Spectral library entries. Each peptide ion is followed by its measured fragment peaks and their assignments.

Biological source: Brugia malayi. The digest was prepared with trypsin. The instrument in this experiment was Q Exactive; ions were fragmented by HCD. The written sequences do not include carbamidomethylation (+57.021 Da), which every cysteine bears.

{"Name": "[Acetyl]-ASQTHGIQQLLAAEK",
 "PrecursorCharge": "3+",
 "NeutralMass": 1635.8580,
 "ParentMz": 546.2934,
 "productMz": [101.071, 102.055, 110.071, 114.055, 115.086, 120.081, 129.066, 129.102, 130.086, 133.060, 136.075, 143.081, 147.112, 185.128, 195.087, 197.128, 201.086, 204.097, 209.108, 212.569, 214.154, 216.097, 222.086, 227.175, 239.113, 240.096, 242.149, 258.107, 258.144, 276.154, 296.134, 346.179, 347.191, 353.181, 418.228, 422.503, 436.226, 438.270, 458.285, 480.224, 500.556, 522.706, 531.313, 540.196, 540.285, 540.623, 553.781, 568.252, 624.271, 644.396, 646.348, 654.863, 680.733, 737.355, 755.428, 762.411, 765.822, 772.451, 865.410, 900.517, 913.794, 993.468, 1018.462, 1090.935],
 "ab": [42, 16, 68, 44, 10, 66, 14, 45, 50, 52, 7, 11, 47, 31, 12, 8, 15, 9, 8, 8, 8, 15, 8, 12, 34, 29, 9, 8, 34, 14, 8, 16, 37, 15, 80, 8, 10, 8, 9, 9, 15, 9, 100, 10, 10, 12, 10, 8, 33, 25, 9, 17, 10, 43, 11, 59, 8, 33, 14, 10, 8, 29, 9, 8],
 "label": ["Q immonium", "E immonium", "H immonium", "b1", "internal AA-CO", "", "", "y1-H2O", "y1-NH3", "", "", "internal AA", "y1", "internal LA", "internal HG", "", "b2", "", "", "", "internal IQ-CO", "internal SQ", "", "internal LL", "internal TH", "", "internal IQ", "", "y2-H2O", "y2", "internal THG", "", "y3", "", "y4", "", "internal HGIQ", "", "", "", "", "", "y5", "", "p-H2O^3", "p-H2O^3 13C", "b10^2", "", "b6", "y6", "y12-NH3^2", "y12^2", "", "b7", "y7-NH3", "y14^2", "", "y7", "b8", "y8", "", "b9", "", ""]}
Estimated probability: 99%

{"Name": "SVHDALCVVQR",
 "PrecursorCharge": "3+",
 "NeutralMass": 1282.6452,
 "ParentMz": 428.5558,
 "productMz": [110.071, 115.086, 116.016, 116.070, 117.102, 120.081, 129.102, 130.086, 133.043, 136.075, 141.102, 143.117, 147.112, 158.092, 159.112, 171.149, 175.118, 177.123, 181.096, 185.091, 185.164, 186.123, 187.107, 201.123, 204.133, 213.086, 213.159, 228.133, 232.110, 253.092, 254.130, 268.139, 269.123, 283.139, 286.150, 298.162, 301.149, 302.133, 303.176, 305.181, 306.118, 306.154, 319.160, 322.665, 324.129, 326.169, 402.244, 404.248, 414.233, 432.243, 439.192, 441.196, 498.218, 501.312, 503.316, 510.228, 529.260, 547.270, 623.312, 626.312, 644.322, 661.342, 692.334, 783.341],
 "ab": [35, 4, 6, 5, 3, 10, 31, 13, 20, 7, 8, 4, 13, 5, 5, 4, 23, 4, 5, 20, 100, 9, 4, 9, 49, 49, 19, 5, 7, 22, 4, 3, 3, 5, 8, 7, 10, 4, 13, 4, 7, 7, 40, 34, 6, 10, 29, 7, 10, 30, 14, 25, 4, 23, 5, 18, 4, 15, 9, 8, 73, 8, 4, 6],
 "label": ["H immonium", "", "", "", "", "", "", "", "C(cam) immonium", "", "", "", "", "y1-NH3", "a2", "", "y1", "", "", "", "", "", "b2", "", "", "", "", "", "", "", "", "", "", "", "y2-NH3", "", "", "", "y2", "", "", "b3-H2O", "", "y5-NH3^2", "internal HDA", "", "y3", "", "", "", "b4", "", "", "y4", "", "b5", "", "", "b6", "", "y5-NH3", "y5", "", "b7"]}
Estimated probability: 99%

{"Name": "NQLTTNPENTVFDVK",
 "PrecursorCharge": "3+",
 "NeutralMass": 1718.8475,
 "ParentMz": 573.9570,
 "productMz": [101.071, 102.055, 115.050, 120.081, 129.066, 129.102, 130.086, 132.077, 147.113, 167.081, 171.076, 173.128, 181.061, 184.071, 185.092, 188.103, 197.128, 198.087, 199.107, 201.123, 209.055, 215.139, 216.098, 219.149, 226.082, 227.102, 228.170, 235.107, 242.150, 243.108, 246.181, 263.102, 269.160, 270.144, 280.129, 284.160, 293.160, 297.155, 315.166, 322.139, 327.130, 339.166, 341.145, 356.192, 361.208, 362.170, 424.182, 439.229, 457.240, 508.276, 515.763, 522.266, 524.768, 540.277, 607.344, 619.365, 654.319, 655.309, 672.330, 708.391, 732.449, 805.413, 822.434, 1048.531],
 "ab": [9, 9, 20, 42, 9, 46, 41, 59, 60, 9, 17, 23, 12, 9, 9, 11, 11, 27, 38, 16, 28, 13, 33, 8, 56, 45, 8, 10, 10, 100, 85, 20, 9, 8, 10, 19, 11, 20, 12, 8, 8, 12, 22, 54, 17, 21, 11, 10, 17, 40, 12, 15, 30, 12, 23, 23, 20, 8, 25, 19, 15, 9, 69, 15],
 "label": ["Q immonium", "E immonium", "", "F immonium", "", "y1-H2O", "y1-NH3", "", "y1", "", "", "internal TV-CO", "", "", "", "internal TN-CO", "internal LT-H2O", "internal TN-H2O", "internal PE-CO", "internal TV", "", "internal LT", "internal TN", "", "b2-NH3", "internal PE", "y2-H2O", "internal FD-CO", "internal QL", "b2", "y2", "internal FD", "", "", "", "", "", "internal NTV-H2O", "internal NTV", "", "", "b3-NH3", "internal NPE", "b3", "y3", "internal VFD", "", "b4-H2O", "b4", "y4", "y9-H2O^2", "", "y9^2", "b5-H2O", "y5", "", "b6-H2O", "b6-NH3", "b6", "y6", "", "y7-NH3", "y7", "y9"]}
Estimated probability: 99%

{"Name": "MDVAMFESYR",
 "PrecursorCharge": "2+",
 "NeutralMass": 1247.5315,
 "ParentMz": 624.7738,
 "productMz": [101.071, 102.055, 104.053, 110.071, 112.087, 115.087, 116.070, 120.081, 126.055, 127.086, 128.107, 129.102, 136.075, 141.102, 143.118, 158.092, 171.112, 173.128, 174.058, 175.089, 175.118, 187.107, 199.071, 201.069, 201.123, 203.084, 206.091, 215.102, 219.079, 223.107, 235.144, 246.123, 247.074, 247.107, 249.123, 251.102, 251.121, 258.144, 264.133, 277.117, 279.116, 286.139, 299.170, 321.154, 338.182, 343.233, 346.142, 359.238, 408.186, 417.179, 425.213, 430.733, 488.282, 554.255, 587.351, 701.323, 750.412, 832.363, 861.443, 878.471, 903.401, 1002.469, 1048.577, 1117.494],
 "ab": [11, 7, 54, 17, 6, 7, 10, 54, 9, 19, 6, 7, 42, 6, 28, 18, 17, 73, 21, 12, 47, 16, 6, 29, 27, 8, 6, 13, 28, 22, 6, 6, 100, 6, 9, 6, 16, 23, 6, 14, 8, 15, 9, 10, 6, 6, 45, 10, 7, 13, 25, 7, 9, 20, 12, 56, 27, 55, 7, 34, 71, 22, 29, 17],
 "label": ["", "E immonium", "M immonium", "", "R-NH3 immonium", "", "", "F immonium", "", "", "", "", "Y immonium", "", "internal VA-CO", "y1-NH3", "internal VA", "", "", "internal AM-CO", "y1", "internal DV-CO", "", "", "", "internal AM", "", "internal DV", "a2", "internal SY-CO", "", "", "b2", "", "internal FE-CO", "internal SY", "internal MF-CO", "", "", "internal FE", "internal MF", "internal DVA", "", "y2-NH3", "y2", "", "b3", "", "y3-NH3", "b4", "y3", "", "", "y4", "", "y5", "", "y6", "", "", "y7", "y8", "", "y9"]}
Estimated probability: 99%

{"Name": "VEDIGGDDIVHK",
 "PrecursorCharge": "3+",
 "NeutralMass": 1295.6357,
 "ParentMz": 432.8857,
 "productMz": [102.055, 110.071, 112.087, 115.050, 116.070, 119.049, 120.081, 129.102, 130.065, 130.086, 136.075, 141.102, 147.112, 149.023, 156.076, 156.101, 158.092, 166.060, 175.118, 181.060, 183.113, 190.097, 199.071, 201.123, 202.086, 208.953, 210.949, 223.155, 227.066, 229.117, 230.076, 233.164, 237.133, 245.076, 247.106, 251.149, 265.117, 266.160, 284.171, 286.668, 298.138, 305.160, 320.918, 322.186, 322.915, 344.144, 345.103, 368.198, 383.239, 384.165, 412.160, 420.713, 423.715, 435.270, 496.319, 497.245, 534.766, 572.329, 590.282, 599.288, 611.348, 694.313, 783.396, 840.419],
 "ab": [10, 100, 3, 2, 3, 5, 11, 6, 3, 8, 33, 3, 7, 7, 9, 3, 7, 3, 19, 3, 7, 2, 3, 68, 7, 19, 23, 19, 3, 13, 6, 2, 7, 8, 8, 8, 11, 8, 13, 36, 2, 8, 10, 26, 6, 2, 8, 3, 3, 6, 12, 3, 38, 31, 2, 2, 3, 15, 3, 2, 3, 2, 6, 20],
 "label": ["E immonium", "H immonium", "", "", "", "", "", "y1-H2O", "", "y1-NH3", "", "", "y1", "", "", "", "", "", "", "", "", "", "", "a2", "", "", "", "", "", "b2", "internal GGD", "", "", "", "", "", "", "y2-H2O", "y2", "", "", "", "", "", "", "b3", "internal GGDD", "", "y3", "", "", "y8^2", "", "", "y4", "", "y10^2", "", "y11-H2O^2", "y11^2", "y5", "", "y7", "y8"]}
Estimated probability: 99%